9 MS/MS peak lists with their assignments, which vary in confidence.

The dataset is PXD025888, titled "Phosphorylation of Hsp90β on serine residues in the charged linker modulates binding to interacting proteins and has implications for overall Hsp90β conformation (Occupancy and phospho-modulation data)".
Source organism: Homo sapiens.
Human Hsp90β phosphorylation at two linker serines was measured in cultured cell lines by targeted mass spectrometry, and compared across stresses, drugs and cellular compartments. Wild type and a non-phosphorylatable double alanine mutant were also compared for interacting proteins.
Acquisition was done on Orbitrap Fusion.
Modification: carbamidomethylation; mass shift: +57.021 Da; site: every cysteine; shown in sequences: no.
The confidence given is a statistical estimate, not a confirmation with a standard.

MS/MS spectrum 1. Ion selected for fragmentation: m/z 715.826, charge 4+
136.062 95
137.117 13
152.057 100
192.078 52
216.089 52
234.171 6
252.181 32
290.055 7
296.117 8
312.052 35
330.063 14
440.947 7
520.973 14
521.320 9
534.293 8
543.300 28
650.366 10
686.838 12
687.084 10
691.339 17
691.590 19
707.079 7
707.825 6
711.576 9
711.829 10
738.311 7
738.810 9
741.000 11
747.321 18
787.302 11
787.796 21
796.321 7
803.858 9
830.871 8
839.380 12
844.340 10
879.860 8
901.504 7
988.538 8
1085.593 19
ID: none found

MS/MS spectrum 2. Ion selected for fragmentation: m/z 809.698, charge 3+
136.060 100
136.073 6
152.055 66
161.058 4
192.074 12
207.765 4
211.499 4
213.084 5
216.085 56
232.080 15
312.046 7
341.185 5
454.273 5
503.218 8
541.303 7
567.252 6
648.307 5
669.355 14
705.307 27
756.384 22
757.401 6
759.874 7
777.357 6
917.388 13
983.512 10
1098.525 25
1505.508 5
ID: unassigned

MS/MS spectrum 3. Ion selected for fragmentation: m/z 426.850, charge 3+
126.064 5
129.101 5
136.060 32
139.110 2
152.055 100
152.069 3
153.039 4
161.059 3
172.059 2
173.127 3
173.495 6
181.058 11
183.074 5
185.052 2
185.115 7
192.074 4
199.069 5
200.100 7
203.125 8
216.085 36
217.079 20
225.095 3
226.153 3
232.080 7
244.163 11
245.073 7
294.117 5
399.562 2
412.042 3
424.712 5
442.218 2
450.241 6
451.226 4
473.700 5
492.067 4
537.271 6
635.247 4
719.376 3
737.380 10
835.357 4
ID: DEAQSLSHS(ph)PK, 90% or DEAQSLS(ph)HSPK, 5%
Formula: C49H80N15O23P; Bond coverage: 4 of 10
Fragment assignments for the first candidate: 129.10 y1-H2O+, 217.08 a2+, 226.15 y2-H2O+, 244.16 y2+, 245.07 b2+, 450.24 y4-H3PO4+, 473.70 y8-NH3++, 537.27 y5-H3PO4+, 635.25 y5+, 737.38 y7-H3PO4+, 835.36 y7+

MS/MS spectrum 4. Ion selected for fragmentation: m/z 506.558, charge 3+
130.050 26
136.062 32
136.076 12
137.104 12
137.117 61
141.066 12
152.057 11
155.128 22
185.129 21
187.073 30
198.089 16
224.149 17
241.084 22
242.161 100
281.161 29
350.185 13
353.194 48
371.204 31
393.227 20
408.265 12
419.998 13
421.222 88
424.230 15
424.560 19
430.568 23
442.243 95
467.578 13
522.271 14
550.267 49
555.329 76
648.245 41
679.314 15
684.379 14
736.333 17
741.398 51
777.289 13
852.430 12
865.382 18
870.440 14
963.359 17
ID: NR(+10)S(ph)AEEGELAESK(+8), 99%
Formula: C44[13C]12H95N12[15N]6O28P; Bond coverage: 9 of 12
Fragment assignments: 137.12 y1-H2O+, 155.13 y1+, 185.13 int(LA), 187.07 int(EG), 224.15 y2-H2O+, 242.16 y2+, 281.16 b2+, 350.19 b3-H3PO4+, 353.19 y3-H2O+, 371.20 y3+, 421.22 b4-H3PO4+, 424.23 y4-H2O+, 442.24 y4+, 550.27 b5-H3PO4+, 555.33 y5+, 648.25 b5+, 679.31 b6-H3PO4+, 684.38 y6+, 736.33 b7-H3PO4+, 741.40 y7+, 777.29 b6+, 852.43 y8-H2O+, 865.38 b8-H3PO4+, 870.44 y8+, 963.36 b8+

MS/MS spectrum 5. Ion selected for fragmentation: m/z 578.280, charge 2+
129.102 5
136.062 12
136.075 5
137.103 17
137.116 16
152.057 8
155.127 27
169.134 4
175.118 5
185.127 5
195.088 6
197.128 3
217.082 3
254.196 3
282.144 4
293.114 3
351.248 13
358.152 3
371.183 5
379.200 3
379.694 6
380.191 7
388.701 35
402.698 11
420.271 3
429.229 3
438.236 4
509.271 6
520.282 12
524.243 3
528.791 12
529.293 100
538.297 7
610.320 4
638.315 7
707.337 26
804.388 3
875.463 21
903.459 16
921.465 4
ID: R(+10)DLNES(ph)PVK(+8), 99%
Formula: C32[13C]12H77N8[15N]6O19P; Bond coverage: 6 of 8
Fragment assignments: 137.12 y1-H2O+, 155.13 y1+, 169.13 int(PV-CO), 197.13 int(PV), 254.20 y2+, 282.14 b2+, 351.25 y3+, 402.70 b7-H3PO4++, 420.27 y4-H3PO4+, 509.27 b4+, 529.29 prec-H3PO4++, 610.32 a5+, 638.32 b5+, 707.34 b6-H3PO4+, 804.39 b7-H3PO4+, 903.46 b8-H3PO4+

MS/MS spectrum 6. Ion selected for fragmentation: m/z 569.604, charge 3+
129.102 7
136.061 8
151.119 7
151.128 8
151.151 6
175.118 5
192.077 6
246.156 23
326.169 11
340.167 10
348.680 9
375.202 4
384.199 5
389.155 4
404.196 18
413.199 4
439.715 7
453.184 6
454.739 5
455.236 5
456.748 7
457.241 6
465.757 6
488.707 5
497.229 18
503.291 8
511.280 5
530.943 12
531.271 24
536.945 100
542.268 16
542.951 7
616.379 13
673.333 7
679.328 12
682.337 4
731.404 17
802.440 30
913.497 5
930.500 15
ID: RSAS(ph)ASHQADIKEAR, 55% or RS(ph)ASASHQADIKEAR, 35% or RSASAS(ph)HQADIKEAR, 5%
Fragment assignments for the first candidate: 175.12 y1+, 246.16 y2+, 340.17 b7-H3PO4++, 375.20 y3+, 384.20 b4-H3PO4+, 389.16 b7++, 404.20 b8-H3PO4++, 439.72 b9-H3PO4++, 453.18 b8++, 455.24 b5-H3PO4+, 456.75 y8-H2O++, 457.24 y8-NH3++, 465.76 y8++, 488.71 b9++, 497.23 b10-H3PO4++, 503.29 y4+, 536.95 prec-H3PO4+++, 542.27 b6-H3PO4+, 616.38 y5+, 679.33 b7-H3PO4+, 682.34 b13-H3PO4++, 731.40 y6+, 802.44 y7+, 930.50 y8+

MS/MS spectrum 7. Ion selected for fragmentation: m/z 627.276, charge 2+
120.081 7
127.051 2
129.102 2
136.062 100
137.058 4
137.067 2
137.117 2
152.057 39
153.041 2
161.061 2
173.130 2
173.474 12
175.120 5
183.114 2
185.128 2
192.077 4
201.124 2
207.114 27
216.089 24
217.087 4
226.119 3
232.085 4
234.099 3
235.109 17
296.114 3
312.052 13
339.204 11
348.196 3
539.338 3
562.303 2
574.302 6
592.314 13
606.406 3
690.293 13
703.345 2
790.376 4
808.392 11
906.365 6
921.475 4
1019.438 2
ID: SFLSEPSS(ph)PGR(+10), 75% or SFLSEPS(ph)SPGR(+10), 20%
Fragment assignments for the first candidate: 120.08 immonium F, 185.13 y1+, 207.11 a2+, 235.11 b2+, 339.20 y3+, 348.20 b3+, 592.31 y6-H3PO4+, 690.29 y6+, 808.39 y8-H3PO4+, 906.37 y8+, 921.48 y9-H3PO4+, 1019.44 y9+

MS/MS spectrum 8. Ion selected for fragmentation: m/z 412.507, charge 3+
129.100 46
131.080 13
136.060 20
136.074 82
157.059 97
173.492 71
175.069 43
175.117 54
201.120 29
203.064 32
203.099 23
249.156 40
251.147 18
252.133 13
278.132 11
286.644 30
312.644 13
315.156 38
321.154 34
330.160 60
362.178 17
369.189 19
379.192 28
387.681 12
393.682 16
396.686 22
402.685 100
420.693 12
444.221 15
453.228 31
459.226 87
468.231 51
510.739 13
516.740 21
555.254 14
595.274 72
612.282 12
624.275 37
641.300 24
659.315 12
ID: SDLYSS(ph)GRDR, 75% or SDLYS(ph)SGRDR, 25%
Fragment assignments for the first candidate: 136.07 immonium Y, 175.07 a2+, 175.12 y1+, 203.06 b2+, 252.13 y4++, 286.64 y5-H3PO4++, 330.16 y6-H3PO4++, 468.23 y8-H3PO4++, 659.32 y6-H3PO4+

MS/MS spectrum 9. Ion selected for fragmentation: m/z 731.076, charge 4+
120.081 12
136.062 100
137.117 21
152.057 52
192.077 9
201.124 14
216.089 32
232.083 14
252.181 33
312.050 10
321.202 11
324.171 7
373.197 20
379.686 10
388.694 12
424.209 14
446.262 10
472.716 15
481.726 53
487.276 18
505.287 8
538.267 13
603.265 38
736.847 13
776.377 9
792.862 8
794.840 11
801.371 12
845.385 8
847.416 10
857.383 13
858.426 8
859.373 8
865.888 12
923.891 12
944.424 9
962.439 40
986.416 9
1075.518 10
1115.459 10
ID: K(+8)TAHNSEADLEESFNEHELEPSS(ph)PK(+8), 95%
Formula: C107[13C]12H182N29[15N]4O50P; Bond coverage: 11 of 24
Fragment assignments: 120.08 immonium F, 137.12 y1-H2O+, 252.18 y2+, 321.20 y3-H3PO4+, 324.17 b6++, 379.69 b7-H2O++, 388.69 b7++, 424.21 b8++, 446.26 b4+, 472.72 b9-H2O++, 481.73 b9++, 505.29 y5-H3PO4+, 538.27 b10++, 603.27 y5+, 776.38 b7+, 794.84 y13++, 845.39 y7+, 847.42 b8+, 859.37 y14++, 923.89 y15++, 944.42 b9-H2O+, 962.44 b9+, 1075.52 b10+